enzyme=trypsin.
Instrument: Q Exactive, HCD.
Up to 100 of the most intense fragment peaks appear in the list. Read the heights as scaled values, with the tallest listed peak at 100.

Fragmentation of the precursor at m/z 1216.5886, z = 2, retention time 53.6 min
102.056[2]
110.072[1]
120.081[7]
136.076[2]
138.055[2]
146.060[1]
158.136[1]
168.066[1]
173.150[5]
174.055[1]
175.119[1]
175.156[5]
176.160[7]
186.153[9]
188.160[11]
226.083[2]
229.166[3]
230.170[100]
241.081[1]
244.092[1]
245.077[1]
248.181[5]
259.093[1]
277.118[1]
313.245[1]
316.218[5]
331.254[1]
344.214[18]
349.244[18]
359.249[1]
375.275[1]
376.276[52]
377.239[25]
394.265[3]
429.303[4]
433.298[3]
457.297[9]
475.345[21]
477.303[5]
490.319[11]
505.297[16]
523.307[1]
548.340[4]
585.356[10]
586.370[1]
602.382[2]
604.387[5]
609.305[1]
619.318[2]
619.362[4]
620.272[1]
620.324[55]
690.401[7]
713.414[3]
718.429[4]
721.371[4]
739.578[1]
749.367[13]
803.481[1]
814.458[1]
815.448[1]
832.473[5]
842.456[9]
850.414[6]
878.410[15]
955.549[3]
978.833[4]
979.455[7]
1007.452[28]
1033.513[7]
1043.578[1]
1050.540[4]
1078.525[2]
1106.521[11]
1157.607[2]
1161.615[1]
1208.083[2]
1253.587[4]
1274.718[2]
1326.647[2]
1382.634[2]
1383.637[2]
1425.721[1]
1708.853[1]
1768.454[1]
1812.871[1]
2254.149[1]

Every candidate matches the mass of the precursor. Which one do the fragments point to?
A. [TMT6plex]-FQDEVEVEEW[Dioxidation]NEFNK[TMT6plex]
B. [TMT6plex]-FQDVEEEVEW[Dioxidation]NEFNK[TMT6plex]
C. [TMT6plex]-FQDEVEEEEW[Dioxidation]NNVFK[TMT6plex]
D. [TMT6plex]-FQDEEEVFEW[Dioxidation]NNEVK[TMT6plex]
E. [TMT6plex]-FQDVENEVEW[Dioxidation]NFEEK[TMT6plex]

D
The matched b and y ions number 7 for A, 8 for B, 8 for C, 17 for D and 5 for E.

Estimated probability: 0.90
Ions assigned:
- 102.06: E immonium
- 120.08: F immonium
- 230.17: whole tag
- 241.08: internal-EE-H2O
- 244.09: internal-QD
- 245.08: internal-DE
- 259.09: internal-EE
- 277.12: internal-FE
- 349.24: a1
- 359.25: y1-NH3
- 376.28: y1
- 377.24: b1
- 475.35: y2
- 477.30: a2
- 505.30: b2
- 604.39: y3
- 620.32: b3
- 718.43: y4
- 721.37: a4
- 749.37: b4
- 814.46: y5-H2O
- 815.45: y5-NH3
- 832.47: y5
- 850.41: a5
- 878.41: b5
- 979.46: a6
- 1007.45: b6
- 1033.51: y6-NH3
- 1050.54: y6
- 1078.53: a7
- 1106.52: b7
- 1208.08: precursor-NH3(2+)
- 1253.59: b8
- 1326.65: y8
- 1382.63: b9
- 1383.64: b9 13C
- 1425.72: y9